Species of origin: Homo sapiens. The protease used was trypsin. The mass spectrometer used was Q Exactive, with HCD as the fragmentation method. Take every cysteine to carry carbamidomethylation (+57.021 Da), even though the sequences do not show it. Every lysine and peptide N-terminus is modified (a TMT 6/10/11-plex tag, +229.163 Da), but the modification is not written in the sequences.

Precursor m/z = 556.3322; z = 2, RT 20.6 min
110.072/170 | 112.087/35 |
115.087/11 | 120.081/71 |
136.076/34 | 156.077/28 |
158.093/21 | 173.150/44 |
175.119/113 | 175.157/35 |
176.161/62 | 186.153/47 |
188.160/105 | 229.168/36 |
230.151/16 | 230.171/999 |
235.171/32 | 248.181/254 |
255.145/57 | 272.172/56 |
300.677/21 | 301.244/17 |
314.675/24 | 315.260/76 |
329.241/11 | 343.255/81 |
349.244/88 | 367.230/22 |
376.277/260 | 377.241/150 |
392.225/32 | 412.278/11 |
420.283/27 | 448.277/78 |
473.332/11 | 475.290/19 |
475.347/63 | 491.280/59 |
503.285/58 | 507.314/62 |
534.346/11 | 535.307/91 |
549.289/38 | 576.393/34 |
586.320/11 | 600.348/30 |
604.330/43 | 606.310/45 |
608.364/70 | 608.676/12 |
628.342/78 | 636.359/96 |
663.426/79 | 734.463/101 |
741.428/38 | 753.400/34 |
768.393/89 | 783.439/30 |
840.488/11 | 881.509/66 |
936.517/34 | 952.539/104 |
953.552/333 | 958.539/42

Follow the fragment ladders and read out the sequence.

The precursor's neutral mass is 1110.650 Da, given m/z 556.3322 and charge 2+.

b series, reading in from the N-terminus, initial value a proton (1.007):
b1 377.241: +376.234 = F with the terminal +229.16
b2 491.280: +114.039 = N
b3 628.342: +137.062 = H
b4 741.428: +113.086 = L/I
b5 840.488: +99.060 = V
What remains between the final b ion and the whole peptide (MH+, less water)? 253.16 = a gap consistent with P + R

These singly charged ions give only part of the sequence: FNHLV[253.16 Da]. L = Leu or Ile.

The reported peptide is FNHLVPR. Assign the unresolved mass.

253.16: PR, 253.154 by calculation
Its calculated mass is 1110.650 Da, and the precursor gives 1110.650.

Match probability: 0.99
Labelled peaks:
175.119 → y1
272.172 → y2
377.241 → b1
491.280 → b2
628.342 → b3
741.428 → b4
840.488 → b5
158.093 → y1-NH3
255.145 → y2-NH3
349.244 → a1
600.348 → a3
110.072 → imm. H
112.087 → imm. R-NH3
120.081 → imm. F
230.171 → cleaved tag